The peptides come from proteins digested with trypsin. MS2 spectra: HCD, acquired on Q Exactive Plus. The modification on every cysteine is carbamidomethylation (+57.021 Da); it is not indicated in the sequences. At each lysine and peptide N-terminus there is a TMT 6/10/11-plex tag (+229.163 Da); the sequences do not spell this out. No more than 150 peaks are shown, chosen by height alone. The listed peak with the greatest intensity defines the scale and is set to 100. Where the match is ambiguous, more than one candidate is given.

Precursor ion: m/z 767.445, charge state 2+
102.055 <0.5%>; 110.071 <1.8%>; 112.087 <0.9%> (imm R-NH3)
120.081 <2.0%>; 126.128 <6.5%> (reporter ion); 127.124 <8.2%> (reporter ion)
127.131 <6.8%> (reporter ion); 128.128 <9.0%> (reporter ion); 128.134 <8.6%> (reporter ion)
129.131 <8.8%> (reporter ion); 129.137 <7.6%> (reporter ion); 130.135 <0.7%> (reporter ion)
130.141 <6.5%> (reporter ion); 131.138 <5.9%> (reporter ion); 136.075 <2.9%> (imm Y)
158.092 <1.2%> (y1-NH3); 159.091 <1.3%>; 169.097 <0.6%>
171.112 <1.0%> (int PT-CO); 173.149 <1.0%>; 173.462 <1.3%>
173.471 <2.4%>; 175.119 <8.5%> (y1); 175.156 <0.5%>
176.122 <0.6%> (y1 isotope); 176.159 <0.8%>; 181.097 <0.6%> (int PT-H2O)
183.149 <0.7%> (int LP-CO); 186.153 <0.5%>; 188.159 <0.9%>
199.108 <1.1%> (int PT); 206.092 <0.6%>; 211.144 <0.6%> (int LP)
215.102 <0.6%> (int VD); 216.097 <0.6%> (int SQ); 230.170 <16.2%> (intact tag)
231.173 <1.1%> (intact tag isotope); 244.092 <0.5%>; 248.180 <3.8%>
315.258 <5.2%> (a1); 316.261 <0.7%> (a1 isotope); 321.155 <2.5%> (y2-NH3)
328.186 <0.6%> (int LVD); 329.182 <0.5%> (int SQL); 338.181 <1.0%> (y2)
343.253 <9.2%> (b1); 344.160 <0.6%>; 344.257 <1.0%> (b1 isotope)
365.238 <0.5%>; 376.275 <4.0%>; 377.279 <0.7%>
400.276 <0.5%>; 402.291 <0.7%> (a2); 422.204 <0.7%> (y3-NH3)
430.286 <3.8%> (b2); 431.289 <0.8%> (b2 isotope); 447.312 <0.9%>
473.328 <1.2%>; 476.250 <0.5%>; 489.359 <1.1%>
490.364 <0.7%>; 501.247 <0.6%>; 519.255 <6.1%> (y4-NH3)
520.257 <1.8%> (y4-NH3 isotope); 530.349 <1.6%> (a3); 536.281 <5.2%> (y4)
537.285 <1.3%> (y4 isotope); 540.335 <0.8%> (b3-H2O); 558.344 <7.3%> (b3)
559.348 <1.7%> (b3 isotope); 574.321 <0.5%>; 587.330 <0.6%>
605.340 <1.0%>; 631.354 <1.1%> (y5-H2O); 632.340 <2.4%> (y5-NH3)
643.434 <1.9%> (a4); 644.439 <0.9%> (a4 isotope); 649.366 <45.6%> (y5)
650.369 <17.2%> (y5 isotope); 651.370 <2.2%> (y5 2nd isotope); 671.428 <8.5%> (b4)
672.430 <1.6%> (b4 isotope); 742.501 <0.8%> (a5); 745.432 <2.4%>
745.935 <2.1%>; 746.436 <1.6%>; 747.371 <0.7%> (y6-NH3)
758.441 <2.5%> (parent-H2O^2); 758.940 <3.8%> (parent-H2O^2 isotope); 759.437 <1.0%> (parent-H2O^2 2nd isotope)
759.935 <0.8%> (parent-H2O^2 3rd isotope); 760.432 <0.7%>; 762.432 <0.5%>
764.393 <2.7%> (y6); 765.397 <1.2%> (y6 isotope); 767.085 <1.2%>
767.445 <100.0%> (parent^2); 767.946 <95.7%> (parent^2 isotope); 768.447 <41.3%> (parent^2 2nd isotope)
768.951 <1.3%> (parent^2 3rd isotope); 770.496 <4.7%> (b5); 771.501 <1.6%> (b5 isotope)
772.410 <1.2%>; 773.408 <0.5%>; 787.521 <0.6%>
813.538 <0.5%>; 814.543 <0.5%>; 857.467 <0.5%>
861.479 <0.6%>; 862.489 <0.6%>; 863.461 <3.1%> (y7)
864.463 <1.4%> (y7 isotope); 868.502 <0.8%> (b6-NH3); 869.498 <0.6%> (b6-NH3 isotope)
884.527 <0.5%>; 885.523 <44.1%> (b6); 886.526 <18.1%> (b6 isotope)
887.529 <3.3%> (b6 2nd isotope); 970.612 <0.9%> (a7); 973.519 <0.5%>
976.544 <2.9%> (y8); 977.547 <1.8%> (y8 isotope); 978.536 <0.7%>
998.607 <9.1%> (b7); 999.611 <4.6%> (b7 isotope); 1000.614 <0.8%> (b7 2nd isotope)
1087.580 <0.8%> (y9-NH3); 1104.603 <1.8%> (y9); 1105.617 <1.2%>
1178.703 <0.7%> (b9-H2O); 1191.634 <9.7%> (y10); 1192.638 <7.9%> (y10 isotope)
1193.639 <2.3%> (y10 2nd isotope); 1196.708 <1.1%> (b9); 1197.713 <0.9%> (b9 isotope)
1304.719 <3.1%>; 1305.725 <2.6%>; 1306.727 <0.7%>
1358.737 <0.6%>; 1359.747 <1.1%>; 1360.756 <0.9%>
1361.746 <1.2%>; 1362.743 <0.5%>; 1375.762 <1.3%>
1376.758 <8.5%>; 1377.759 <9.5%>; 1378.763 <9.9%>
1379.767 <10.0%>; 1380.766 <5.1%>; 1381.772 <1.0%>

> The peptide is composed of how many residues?
Length: 11 residues.

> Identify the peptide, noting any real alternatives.
#1 LSQLVDLPTYR (prob. 0.99)